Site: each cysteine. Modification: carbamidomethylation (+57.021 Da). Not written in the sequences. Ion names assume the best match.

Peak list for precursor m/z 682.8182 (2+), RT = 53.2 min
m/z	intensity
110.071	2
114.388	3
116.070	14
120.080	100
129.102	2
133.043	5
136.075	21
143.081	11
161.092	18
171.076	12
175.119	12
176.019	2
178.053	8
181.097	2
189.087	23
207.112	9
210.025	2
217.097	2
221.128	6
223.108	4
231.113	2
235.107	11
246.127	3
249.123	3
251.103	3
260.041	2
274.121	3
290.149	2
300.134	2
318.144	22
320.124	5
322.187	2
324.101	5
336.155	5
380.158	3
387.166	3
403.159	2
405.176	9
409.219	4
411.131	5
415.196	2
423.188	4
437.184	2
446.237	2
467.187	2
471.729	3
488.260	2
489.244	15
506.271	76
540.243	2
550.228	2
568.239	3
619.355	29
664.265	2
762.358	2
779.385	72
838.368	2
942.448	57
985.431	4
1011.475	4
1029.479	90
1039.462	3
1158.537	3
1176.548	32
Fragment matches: Imm-F = 120.080 | y8 = 1029.479 | y4 = 506.271 | y6 = 779.385 | y7 = 942.448 | y9 = 1176.548 | y5 = 619.355 | b2 = 189.087 | b3-H2O = 318.144 | Imm-Y = 136.075 | a2 = 161.092 | y4-NH3 = 489.244 | y1 = 175.119 | b2-H2O = 171.076 | internal-FS = 235.107 | internal-FS-CO = 207.112 | b4-H2O = 405.176 | internal-TF-CO = 221.128 | b3 = 336.155 | internal-YC = 324.101 | Imm-C(cam) = 133.043 | internal-SYC = 411.131 | y3 = 409.219 | internal-SY-CO = 223.108 | b4 = 423.188 | y8-H2O = 1011.475 | internal-SY = 251.103 | internal-CL = 274.121 | y9-H2O = 1158.537 | b5-H2O = 568.239 | internal-CL-CO = 246.127 | y7^2 = 471.729 | internal-TF = 249.123 | internal-FS-H2O = 217.097 | internal-TF-H2O = 231.113 | internal-YCL = 437.184 | y4-H2O = 488.260 | y2 = 322.187 | y6-NH3 = 762.358
Proposed sequence: STFSYCLPSFR
Posterior probability: 0.99
PTMs: only the fixed ones
Chemical formula: C62H89N15O18S
Calculated mass: 1363.6231 Da
Mass error: -0.9 ppm
Cleavages seen: 9 of 10
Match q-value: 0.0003
Residues the ladder does not order: S1-T2

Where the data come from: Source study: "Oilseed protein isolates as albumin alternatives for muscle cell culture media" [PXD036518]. Sample conditions: organism: Brassica napus; material: rapeseed protein isolate; extract: alkaline extraction, acid precipitation, soluble at pH 7.2, ultrafiltration 3 kDa. Peptides were generated by digestion with trypsin. MS instrument: Orbitrap Exploris 480 | fragmentation: HCD.